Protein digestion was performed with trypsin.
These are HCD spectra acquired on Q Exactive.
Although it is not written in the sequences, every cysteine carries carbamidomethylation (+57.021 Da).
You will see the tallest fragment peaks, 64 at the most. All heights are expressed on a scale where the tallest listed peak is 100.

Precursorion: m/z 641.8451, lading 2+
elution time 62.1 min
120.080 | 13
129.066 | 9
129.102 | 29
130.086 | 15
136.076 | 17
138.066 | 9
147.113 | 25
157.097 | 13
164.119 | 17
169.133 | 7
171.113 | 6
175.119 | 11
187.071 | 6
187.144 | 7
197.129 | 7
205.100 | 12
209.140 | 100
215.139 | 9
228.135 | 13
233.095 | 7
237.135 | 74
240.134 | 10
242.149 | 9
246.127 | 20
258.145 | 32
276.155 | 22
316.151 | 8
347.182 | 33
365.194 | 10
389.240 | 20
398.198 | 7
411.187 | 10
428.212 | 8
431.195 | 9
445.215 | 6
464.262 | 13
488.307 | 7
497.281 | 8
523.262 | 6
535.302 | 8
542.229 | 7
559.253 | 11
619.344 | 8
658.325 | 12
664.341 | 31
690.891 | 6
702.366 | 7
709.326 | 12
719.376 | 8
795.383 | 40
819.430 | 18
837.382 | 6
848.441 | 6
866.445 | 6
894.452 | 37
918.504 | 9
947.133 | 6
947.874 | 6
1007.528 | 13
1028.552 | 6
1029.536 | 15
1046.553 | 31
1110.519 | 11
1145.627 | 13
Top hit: HVQVAEMVIEK (confidence 0.99)
PTMs: none
Precursor error: +0.4 ppm
Share of listed intensity explained: 67%
Bond coverage: 10 of 10
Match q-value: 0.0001
Neutral mass: 1281.676 Da
Matched peaks:
120.080 | 13 <n/a>
129.066 | 9 <n/a>
129.102 | 29 <y1-18>
130.086 | 15 <y1-17>
136.076 | 17 <n/a>
138.066 | 9 <n/a>
147.113 | 25 <y1>
157.097 | 13 <n/a>
164.119 | 17 <n/a>
169.133 | 7 <n/a>
171.113 | 6 <internal VA>
175.119 | 11 <n/a>
187.071 | 6 <n/a>
187.144 | 7 <n/a>
197.129 | 7 <n/a>
205.100 | 12 <n/a>
209.140 | 100 <a2>
215.139 | 9 <n/a>
228.135 | 13 <internal VQ>
233.095 | 7 <n/a>
237.135 | 74 <b2>
240.134 | 10 <n/a>
242.149 | 9 <n/a>
246.127 | 20 <n/a>
258.145 | 32 <y2-18>
276.155 | 22 <y2>
316.151 | 8 <n/a>
347.182 | 33 <b3-18>
365.194 | 10 <b3>
389.240 | 20 <y3>
398.198 | 7 <b7^2+>
411.187 | 10 <n/a>
428.212 | 8 <internal QVAE>
431.195 | 9 <internal VAEM>
445.215 | 6 <n/a>
464.262 | 13 <b4>
488.307 | 7 <y4>
497.281 | 8 <n/a>
523.262 | 6 <n/a>
535.302 | 8 <b5>
542.229 | 7 <n/a>
559.253 | 11 <n/a>
619.344 | 8 <y5>
658.325 | 12 <n/a>
664.341 | 31 <b6>
690.891 | 6 <n/a>
702.366 | 7 <n/a>
709.326 | 12 <n/a>
719.376 | 8 <n/a>
795.383 | 40 <b7>
819.430 | 18 <y7>
837.382 | 6 <n/a>
848.441 | 6 <n/a>
866.445 | 6 <n/a>
894.452 | 37 <b8>
918.504 | 9 <y8>
947.133 | 6 <n/a>
947.874 | 6 <n/a>
1007.528 | 13 <b9>
1028.552 | 6 <y9-18>
1029.536 | 15 <y9-17>
1046.553 | 31 <y9>
1110.519 | 11 <n/a>
1145.627 | 13 <y10>